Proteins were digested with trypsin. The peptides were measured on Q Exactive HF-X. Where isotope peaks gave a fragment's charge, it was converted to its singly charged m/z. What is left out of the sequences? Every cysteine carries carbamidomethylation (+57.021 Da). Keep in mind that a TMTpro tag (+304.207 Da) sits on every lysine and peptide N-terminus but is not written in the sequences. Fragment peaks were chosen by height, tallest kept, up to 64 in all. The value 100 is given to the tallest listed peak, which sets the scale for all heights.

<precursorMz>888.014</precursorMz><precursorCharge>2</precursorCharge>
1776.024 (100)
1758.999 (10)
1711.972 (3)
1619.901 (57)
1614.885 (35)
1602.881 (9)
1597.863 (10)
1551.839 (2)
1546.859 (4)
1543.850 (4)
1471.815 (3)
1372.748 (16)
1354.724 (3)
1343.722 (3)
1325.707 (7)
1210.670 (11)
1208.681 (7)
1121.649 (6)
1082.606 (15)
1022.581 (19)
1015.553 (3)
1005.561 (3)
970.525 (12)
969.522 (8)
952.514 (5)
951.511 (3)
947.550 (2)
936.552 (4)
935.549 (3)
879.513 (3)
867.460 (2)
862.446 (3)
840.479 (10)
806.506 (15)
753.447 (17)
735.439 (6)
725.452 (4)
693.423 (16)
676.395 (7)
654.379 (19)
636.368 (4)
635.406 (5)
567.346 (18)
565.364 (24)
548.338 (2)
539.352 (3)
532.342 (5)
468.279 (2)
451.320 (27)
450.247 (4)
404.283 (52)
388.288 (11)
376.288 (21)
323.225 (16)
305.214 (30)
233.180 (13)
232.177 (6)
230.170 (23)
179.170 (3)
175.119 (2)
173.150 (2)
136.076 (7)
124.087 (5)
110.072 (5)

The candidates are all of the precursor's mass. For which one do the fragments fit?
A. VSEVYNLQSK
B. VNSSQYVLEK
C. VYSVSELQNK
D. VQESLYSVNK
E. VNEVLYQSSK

Pick C, VYSVSELQNK. Matched b and y fragment ions: 2 for A, 2 for B, 17 for C, 5 for D and 4 for E.

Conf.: near certain
Marked peaks: [(136.076, "immonium Y"), (305.214, "cleaved tag"), (376.288, "a1"), (404.283, "b1"), (451.320, "y1"), (468.279, "y5^2+"), (539.352, "a2"), (548.338, "y2-17"), (565.364, "y2"), (567.346, "b2"), (636.368, "b3-18"), (654.379, "b3"), (676.395, "y3-17"), (693.423, "y3"), (725.452, "a4"), (735.439, "b4-18"), (753.447, "b4"), (806.506, "y4"), (840.479, "b5"), (935.549, "y5"), (951.511, "b6-18"), (969.522, "b6"), (1005.561, "y6-17"), (1022.581, "y6"), (1082.606, "b7"), (1121.649, "y7"), (1208.681, "y8"), (1210.670, "b8"), (1354.724, "y9-17")]